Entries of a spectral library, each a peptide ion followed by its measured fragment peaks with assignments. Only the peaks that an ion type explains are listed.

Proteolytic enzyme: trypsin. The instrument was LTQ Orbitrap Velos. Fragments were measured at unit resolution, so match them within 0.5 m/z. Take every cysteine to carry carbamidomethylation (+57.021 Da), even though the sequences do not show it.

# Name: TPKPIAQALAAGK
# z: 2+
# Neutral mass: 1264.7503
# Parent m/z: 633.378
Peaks
• 327.23 7% = b3+
• 530.37 7% = y6+
• 534.54 100% = y11++
• 591.38 4% = b6-NH3+
• 608.56 4% = b6+
• 658.37 4% = y7+
• 729.47 6% = y8+
• 842.58 5% = y9+
• 920.54 5% = b9+
• 939.57 50% = y10+
• 940.58 23% = y10+ isotope
• 991.55 4% = b10+
• 1062.55 8% = b11+
• 1063.56 4% = b11+ isotope
• 1067.66 4% = y11+
P(correct): 99%

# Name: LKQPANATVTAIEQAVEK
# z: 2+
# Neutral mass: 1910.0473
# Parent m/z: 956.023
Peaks
• 352.20 6% = b3-H2O+
• 370.28 31% = b3+
• 371.29 6% = b3+ isotope
• 574.31 10% = y5+
• 703.33 21% = y6+
• 704.48 8% = y6+ isotope
• 706.44 8% = b7-NH3+
• 771.60 13% = y15++
• 816.51 11% = y7+
• 826.64 38% = y16-H2O++
• 835.61 21% = y16++
• 887.40 11% = y8+
• 888.58 7% = y8+ isotope
• 890.64 6% = y17-H2O++
• 899.80 13% = y17++
• 923.60 19% = b9+
• 924.62 11% = b9+ isotope
• 947.29 18% = parent-H2O++
• 988.48 41% = y9+
• 989.57 22% = y9+ isotope
• 1087.56 14% = y10+
• 1088.52 7% = y10+ isotope
• 1188.57 31% = y11+
• 1189.72 21% = y11+ isotope
• 1208.66 8% = b12+
• 1259.63 14% = y12+
• 1337.80 10% = b13+
• 1373.72 8% = y13+
• 1374.78 6% = y13+ isotope
• 1524.78 7% = y15-NH3+
• 1541.82 100% = y15+
• 1542.78 68% = y15+ isotope
P(correct): 99%

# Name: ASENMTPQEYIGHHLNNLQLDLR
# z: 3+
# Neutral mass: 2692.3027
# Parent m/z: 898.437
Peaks
• 288.16 11% = y2+ or b3+
• 533.22 5% = b5+
• 616.24 7% = b6-H2O+
• 617.30 7% = b6-NH3+
• 634.35 6% = b6+
• 715.51 11% = y12++
• 772.06 5% = y13++
• 802.74 10% = y20+++ or b21+++
• 845.82 10% = b15-H2O++ or y21+++
• 871.53 8% = y7+
• 1030.72 100% = y17++
• 1081.25 49% = y18++
• 1146.78 16% = y19++
• 1194.85 10% = b21-H2O++ or y20-H2O++
• 1203.79 37% = y20++ or b21++
P(correct): 99%